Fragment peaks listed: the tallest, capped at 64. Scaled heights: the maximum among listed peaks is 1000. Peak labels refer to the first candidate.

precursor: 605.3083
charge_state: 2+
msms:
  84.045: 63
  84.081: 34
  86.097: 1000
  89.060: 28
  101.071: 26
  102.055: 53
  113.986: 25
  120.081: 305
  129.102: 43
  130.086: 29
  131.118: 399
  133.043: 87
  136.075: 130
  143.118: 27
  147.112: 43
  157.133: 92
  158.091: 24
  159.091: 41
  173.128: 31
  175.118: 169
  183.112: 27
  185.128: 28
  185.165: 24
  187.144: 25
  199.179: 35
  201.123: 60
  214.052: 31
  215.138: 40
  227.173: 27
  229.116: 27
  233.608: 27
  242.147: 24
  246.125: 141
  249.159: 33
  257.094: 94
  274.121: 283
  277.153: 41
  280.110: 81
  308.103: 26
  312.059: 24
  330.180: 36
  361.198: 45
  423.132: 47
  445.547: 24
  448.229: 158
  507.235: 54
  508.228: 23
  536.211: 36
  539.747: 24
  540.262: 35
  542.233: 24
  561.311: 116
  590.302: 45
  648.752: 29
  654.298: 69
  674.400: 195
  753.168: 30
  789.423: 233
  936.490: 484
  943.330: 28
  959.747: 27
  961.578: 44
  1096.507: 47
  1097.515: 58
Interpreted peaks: 86.097 is immonium L/I; 120.081 is immonium F; 133.043 is immonium C(cam); 158.091 is y1-17; 159.091 is immonium W; 173.128 is LS-28 internal; 175.118 is y1; 183.112 is LS-18 internal; 199.179 is LL-28 internal; 201.123 is LS internal; 227.173 is LL internal; 229.116 is DL internal; 246.125 is a2; 274.121 is b2; 280.110 is C[Carbamidomethyl]F-28 internal; 308.103 is C[Carbamidomethyl]F internal; 361.198 is y2; 423.132 is C[Carbamidomethyl]FD internal; 448.229 is y3; 508.228 is a4; 536.211 is b4; 561.311 is y4; 674.400 is y5; 789.423 is y6; 936.490 is y7
Shortlist: {"LC[Carbamidomethyl]FDLLSWR": "firm, 99%"}
Precursor mass error: +0.7 ppm
Source protein: 1-aminocyclopropane-1-carboxylate synthase-like protein 1 (ACCS, Q96QU6)
Order taken from the database: L1-C2

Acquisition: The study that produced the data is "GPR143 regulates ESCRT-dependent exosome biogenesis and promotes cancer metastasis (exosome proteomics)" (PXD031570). The sample under study is from Homo sapiens. Recorded for this sample: strain: MCF7; material: exosomes. Instrument used: Q Exactive.